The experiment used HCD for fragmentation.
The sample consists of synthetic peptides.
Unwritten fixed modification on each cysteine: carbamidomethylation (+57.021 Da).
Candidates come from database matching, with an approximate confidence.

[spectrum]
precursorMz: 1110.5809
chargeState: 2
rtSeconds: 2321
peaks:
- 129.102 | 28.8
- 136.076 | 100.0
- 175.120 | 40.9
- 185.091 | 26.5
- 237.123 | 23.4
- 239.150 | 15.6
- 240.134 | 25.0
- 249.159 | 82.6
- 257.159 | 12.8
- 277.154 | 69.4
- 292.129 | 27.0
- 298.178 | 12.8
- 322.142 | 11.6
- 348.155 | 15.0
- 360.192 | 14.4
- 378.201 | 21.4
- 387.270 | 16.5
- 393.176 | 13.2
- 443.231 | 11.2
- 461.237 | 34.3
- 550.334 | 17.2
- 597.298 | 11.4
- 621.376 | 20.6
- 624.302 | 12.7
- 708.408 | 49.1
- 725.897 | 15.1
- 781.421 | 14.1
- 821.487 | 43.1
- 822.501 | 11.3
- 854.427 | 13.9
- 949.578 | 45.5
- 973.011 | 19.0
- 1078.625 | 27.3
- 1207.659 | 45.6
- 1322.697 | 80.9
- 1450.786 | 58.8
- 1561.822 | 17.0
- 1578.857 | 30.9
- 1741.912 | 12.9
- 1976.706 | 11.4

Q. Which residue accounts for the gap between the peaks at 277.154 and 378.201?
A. A gap of 101.047 fits threonine (T), residue mass 101.048.

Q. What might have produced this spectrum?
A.
#1 YLTTYQKDEEKLSAYVLR | 99%

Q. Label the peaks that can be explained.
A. 136.08 [Imm-Y]; 175.12 [y1]; 249.16 [a2]; 257.16 [QK internal]; 277.15 [b2]; 292.13 [YQ internal]; 322.14 [SAY internal]; 360.19 [b3-H2O]; 378.20 [b3]; 387.27 [y3]; 393.18 [TYQ internal]; 461.24 [b4-H2O]; 550.33 [y4]; 621.38 [y5]; 624.30 [b5-H2O]; 708.41 [y6]; 725.90 [y12^2]; 781.42 [y13-NH3^2]; 821.49 [y7]; 949.58 [y8]; 1078.63 [y9]; 1207.66 [y10]; 1322.70 [y11]; 1450.79 [y12]; 1561.82 [y13-NH3]; 1578.86 [y13]; 1741.91 [y14]

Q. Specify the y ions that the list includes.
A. y1, y3, y4, y5, y6, y7, y8, y9, y10, y11, y12, y13 and y14.

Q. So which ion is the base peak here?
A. m/z 136.076 represents Imm-Y, namely the immonium ion of tyrosine.

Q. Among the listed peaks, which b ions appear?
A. b2 and b3.

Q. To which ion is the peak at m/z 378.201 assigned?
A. The annotation at m/z 378.201 is b3, which stands for the first 3 residues (YLT), charge 1+.